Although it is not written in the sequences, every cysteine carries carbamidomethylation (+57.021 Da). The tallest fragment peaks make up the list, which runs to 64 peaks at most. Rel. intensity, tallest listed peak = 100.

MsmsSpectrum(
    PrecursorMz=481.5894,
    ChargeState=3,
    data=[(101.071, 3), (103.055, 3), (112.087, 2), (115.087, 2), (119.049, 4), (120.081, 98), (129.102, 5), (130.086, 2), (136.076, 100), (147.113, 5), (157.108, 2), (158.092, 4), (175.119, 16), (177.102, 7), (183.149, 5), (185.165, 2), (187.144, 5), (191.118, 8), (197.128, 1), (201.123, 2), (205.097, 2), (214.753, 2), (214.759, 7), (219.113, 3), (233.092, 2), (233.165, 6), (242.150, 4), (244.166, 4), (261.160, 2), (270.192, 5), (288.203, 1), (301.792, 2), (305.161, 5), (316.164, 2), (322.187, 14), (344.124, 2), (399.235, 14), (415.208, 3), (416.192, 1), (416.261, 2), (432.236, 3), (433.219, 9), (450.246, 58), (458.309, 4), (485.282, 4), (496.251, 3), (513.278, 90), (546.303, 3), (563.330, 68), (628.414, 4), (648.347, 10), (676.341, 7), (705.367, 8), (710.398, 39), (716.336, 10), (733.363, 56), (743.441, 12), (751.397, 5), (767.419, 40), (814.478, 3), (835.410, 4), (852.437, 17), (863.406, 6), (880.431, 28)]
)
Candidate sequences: {"RLENYGFIQFR": 0.99}
PTMs: none
Chemical formula: C67H99N19O17
Theoretical neutral mass: 1441.7466 Da
Precursor error: -0.2 ppm
Share of listed intensity explained: 89%
Cleavages seen: 9 of 10
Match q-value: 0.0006
Precursor neutral mass: 1441.746 Da
Order not fixed by the main ion series: R1-L2
What each peak is:
101.071  immonium Q
112.087  immonium R-17
120.081  immonium F
136.076  immonium Y
157.108  y1-18
158.092  y1-17
175.119  y1
177.102  internal-GF-28
191.118  b3-18^2+
205.097  internal-GF
233.165  internal-FI-28
242.150  internal-IQ
261.160  internal-FI
270.192  b2
305.161  y2-17
322.187  y2
399.235  b3
432.236  y3-18
433.219  y3-17
450.246  y3
485.282  a4
496.251  b4-17
513.278  b4
546.303  y4-17
563.330  y4
648.347  a5
676.341  b5
705.367  a6
710.398  y5
716.336  b6-17
733.363  b6
767.419  y6
852.437  a7
863.406  b7-17
880.431  b7

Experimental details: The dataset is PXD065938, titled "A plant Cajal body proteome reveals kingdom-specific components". In terms of species, the sample is from Nicotiana benthamiana. Formaldehyde-fixed leaves; FANS then FAPS of CoilinA-GFP particles, ultracentrifugation; or TurboID biotin labelling with streptavidin enrichment. SDS-PAGE in-gel digestion, C18 StageTips; nanoLC-MS/MS on Exploris 480 (top20 HCD) or Q Exactive HF (top7). Conditions of this sample: material: leaf; extract: streptavidin-enriched biotinylated proteins; treatment: biotin labelling; method: Q Exactive HF, top7; pooled peak list. Proteins were digested with trypsin. Note that fragments of known charge are reported as if singly charged.